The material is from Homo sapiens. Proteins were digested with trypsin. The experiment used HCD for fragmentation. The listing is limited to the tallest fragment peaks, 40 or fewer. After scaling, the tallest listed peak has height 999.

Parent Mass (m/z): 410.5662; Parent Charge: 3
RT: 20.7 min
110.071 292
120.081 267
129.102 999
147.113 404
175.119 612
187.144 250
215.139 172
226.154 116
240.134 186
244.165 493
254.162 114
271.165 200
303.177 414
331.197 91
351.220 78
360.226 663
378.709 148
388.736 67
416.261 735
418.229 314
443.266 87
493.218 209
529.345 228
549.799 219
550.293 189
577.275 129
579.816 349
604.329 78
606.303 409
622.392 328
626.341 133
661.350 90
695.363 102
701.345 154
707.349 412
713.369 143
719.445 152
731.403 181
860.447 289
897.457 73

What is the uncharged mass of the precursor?
It comes to 1228.677 Da, via (m/z − 1.00728) × 3.

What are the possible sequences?
LQKESDILQR (confidence 99%)

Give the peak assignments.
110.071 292 [unassigned]
120.081 267 [unassigned]
129.102 999 [unassigned]
147.113 404 [unassigned]
175.119 612 [y1]
187.144 250 [unassigned]
215.139 172 [unassigned]
226.154 116 [unassigned]
240.134 186 [unassigned]
244.165 493 [unassigned]
254.162 114 [unassigned]
271.165 200 [unassigned]
303.177 414 [y2]
331.197 91 [unassigned]
351.220 78 [unassigned]
360.226 663 [unassigned]
378.709 148 [unassigned]
388.736 67 [unassigned]
416.261 735 [y3]
418.229 314 [unassigned]
443.266 87 [unassigned]
493.218 209 [unassigned]
529.345 228 [y4]
549.799 219 [y9-H2O(2+)]
550.293 189 [y9-NH3(2+)]
577.275 129 [unassigned]
579.816 349 [unassigned]
604.329 78 [unassigned]
606.303 409 [unassigned]
622.392 328 [unassigned]
626.341 133 [unassigned]
661.350 90 [unassigned]
695.363 102 [unassigned]
701.345 154 [b6]
707.349 412 [unassigned]
713.369 143 [unassigned]
719.445 152 [unassigned]
731.403 181 [y6]
860.447 289 [y7]
897.457 73 [unassigned]

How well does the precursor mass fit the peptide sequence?
Calc. m/z 410.5665, error -0.6 ppm.